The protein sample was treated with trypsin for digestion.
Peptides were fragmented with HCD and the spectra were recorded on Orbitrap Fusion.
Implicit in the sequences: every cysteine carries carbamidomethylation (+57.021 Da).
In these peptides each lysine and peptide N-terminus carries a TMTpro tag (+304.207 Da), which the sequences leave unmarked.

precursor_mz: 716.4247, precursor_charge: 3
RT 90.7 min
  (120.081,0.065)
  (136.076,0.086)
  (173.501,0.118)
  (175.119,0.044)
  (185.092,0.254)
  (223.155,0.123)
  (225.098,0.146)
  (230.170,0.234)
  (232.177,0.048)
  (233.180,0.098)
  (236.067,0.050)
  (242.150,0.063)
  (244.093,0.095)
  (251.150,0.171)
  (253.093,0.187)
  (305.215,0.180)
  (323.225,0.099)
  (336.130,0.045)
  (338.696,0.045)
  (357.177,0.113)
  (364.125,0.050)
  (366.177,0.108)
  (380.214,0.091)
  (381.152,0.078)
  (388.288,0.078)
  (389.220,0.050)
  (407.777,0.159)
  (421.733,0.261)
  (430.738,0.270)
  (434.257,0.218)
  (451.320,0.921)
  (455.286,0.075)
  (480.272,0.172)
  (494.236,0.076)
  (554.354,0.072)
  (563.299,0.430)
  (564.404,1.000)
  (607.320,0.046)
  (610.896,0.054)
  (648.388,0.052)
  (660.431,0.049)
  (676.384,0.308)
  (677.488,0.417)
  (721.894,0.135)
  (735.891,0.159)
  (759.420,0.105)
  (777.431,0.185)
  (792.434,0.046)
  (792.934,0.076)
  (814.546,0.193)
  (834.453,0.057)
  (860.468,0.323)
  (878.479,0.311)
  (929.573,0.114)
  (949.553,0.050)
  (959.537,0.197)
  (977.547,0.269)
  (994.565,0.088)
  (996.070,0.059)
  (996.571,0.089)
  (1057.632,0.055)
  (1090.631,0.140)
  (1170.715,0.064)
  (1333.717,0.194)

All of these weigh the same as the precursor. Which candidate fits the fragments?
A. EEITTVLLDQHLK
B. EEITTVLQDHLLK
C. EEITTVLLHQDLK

Candidate B. Count the b and y ions that match: 12 for A, 18 for B and 12 for C.

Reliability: almost certain
Fragment annotation: int. HL-CO 223.155, int. DH-CO 225.098, int. LQ 242.150, int. QD 244.093, int. HL 251.150, int. DH 253.093, whole tag 305.215, int. LQD 357.177, int. DHL 366.177, int. QDH 381.152, y4++ 407.777, b1 434.257, y1 451.320, int. LQDH 494.236, b2 563.299, y2 564.404, a3 648.388, b3 676.384, y3 677.488, b10++ 735.891, b4-H2O 759.420, b4 777.431, b11++ 792.434, b11++ isotope 792.934, y4 814.546, b5-H2O 860.468, b5 878.479, y5 929.573, a6 949.553, b6-H2O 959.537, b6 977.547, y6 1057.632, b7 1090.631, y7 1170.715, b9 1333.717